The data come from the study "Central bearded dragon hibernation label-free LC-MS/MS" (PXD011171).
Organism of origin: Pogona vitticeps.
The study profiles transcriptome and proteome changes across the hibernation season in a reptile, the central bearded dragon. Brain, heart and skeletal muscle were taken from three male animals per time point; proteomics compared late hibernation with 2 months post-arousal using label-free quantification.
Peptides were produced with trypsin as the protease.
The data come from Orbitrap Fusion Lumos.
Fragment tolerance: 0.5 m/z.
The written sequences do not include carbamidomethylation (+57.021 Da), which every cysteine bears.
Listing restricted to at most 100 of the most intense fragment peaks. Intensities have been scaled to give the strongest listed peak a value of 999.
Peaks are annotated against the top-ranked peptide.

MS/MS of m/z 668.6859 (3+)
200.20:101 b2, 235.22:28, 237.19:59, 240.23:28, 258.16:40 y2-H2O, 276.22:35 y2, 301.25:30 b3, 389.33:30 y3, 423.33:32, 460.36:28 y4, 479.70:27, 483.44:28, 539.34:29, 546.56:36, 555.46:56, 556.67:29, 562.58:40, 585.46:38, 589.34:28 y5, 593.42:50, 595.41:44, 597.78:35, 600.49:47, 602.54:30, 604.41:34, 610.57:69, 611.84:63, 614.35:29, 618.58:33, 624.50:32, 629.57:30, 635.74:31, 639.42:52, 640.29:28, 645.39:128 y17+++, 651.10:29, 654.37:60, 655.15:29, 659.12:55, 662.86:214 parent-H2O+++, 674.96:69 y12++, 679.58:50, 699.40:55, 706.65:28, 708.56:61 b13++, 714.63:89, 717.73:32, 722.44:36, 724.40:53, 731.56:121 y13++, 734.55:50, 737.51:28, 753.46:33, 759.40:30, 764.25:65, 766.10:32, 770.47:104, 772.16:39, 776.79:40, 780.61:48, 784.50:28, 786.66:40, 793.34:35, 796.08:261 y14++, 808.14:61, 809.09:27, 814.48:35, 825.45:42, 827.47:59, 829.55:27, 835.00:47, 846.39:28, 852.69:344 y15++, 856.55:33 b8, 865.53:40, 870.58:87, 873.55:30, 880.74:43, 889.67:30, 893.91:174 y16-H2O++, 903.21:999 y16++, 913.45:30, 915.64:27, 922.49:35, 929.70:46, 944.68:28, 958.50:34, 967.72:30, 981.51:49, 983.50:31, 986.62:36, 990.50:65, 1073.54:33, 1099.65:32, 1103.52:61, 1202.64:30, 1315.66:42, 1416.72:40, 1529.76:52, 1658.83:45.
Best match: AKTLEIEATRGMNEALEK
Posterior probability: 99%
Modifications: none | Calculated mass: 2003.0357 Da | Mass error: +0.1 ppm | Share of listed intensity explained: 44% | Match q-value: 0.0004 | Stretches of unproven order: E7-A8, T9-N13, E17-K18